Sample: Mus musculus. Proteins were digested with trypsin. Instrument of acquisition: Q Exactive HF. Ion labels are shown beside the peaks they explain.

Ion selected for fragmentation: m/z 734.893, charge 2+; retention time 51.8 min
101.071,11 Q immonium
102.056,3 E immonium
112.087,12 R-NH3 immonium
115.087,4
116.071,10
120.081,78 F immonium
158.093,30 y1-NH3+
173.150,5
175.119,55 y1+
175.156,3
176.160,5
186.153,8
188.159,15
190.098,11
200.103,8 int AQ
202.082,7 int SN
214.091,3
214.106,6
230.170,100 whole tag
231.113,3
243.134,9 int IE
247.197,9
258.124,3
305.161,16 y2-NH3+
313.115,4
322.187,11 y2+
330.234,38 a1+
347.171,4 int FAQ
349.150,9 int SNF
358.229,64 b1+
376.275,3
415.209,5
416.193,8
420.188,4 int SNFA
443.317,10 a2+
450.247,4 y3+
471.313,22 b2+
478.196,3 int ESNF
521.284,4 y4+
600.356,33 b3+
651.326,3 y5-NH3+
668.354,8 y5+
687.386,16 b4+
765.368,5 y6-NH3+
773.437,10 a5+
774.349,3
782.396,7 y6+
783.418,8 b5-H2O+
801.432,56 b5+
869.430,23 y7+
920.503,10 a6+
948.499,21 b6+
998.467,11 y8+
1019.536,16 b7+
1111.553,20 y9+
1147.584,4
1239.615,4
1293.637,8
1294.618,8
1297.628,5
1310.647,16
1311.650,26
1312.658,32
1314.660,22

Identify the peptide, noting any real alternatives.
(+229.16)-QIESNFAQFR
Probability: 99%
Next best: none in contention